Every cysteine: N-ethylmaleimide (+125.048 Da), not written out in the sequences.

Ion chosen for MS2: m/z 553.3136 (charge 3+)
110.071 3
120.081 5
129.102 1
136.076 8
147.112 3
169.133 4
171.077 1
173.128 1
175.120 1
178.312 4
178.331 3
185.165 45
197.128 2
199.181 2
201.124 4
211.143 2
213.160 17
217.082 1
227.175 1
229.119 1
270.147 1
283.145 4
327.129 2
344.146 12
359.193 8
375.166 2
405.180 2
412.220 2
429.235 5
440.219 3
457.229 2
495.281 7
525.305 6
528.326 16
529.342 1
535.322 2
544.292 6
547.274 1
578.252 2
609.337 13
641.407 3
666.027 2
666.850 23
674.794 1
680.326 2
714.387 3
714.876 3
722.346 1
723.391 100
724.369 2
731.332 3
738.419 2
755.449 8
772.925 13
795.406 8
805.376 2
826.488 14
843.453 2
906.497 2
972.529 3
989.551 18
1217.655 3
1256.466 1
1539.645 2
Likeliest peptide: LVLDDIYANLPQRK
Posterior probability: 99%
PTMs: none; Theoretical neutral mass: 1656.9199 Da; Explained intensity: 76%; Precursor neutral mass: 1656.919 Da
Labelled peaks: y(1)-H2O at 129.10; Imm-Y at 136.08; y(1) at 147.11; a(2) at 185.17; internal-LD-CO at 201.12; internal-LP at 211.14; b(2) at 213.16; internal-LD at 229.12; internal-LDD at 344.15; internal-LDDI at 457.23; y(8)²⁺ at 495.28; y(4) at 528.33; y(10)²⁺ at 609.34; y(5) at 641.41; y(11)²⁺ at 666.85; y(12)-H2O²⁺ at 714.39; y(12)-NH3²⁺ at 714.88; y(12)²⁺ at 723.39; y(6)-NH3 at 738.42; y(6) at 755.45; y(13)²⁺ at 772.93; y(7) at 826.49; y(8)-NH3 at 972.53; y(8) at 989.55; y(10) at 1217.66

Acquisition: The study's record names Yarrowia lipolytica and Rhodotorula toruloides. Sample details: strain: IFO0880; material: cells; method: label-free data-dependent acquisition, Orbitrap Fusion Lumos. The digestion used trypsin. MS/MS fragmentation: HCD.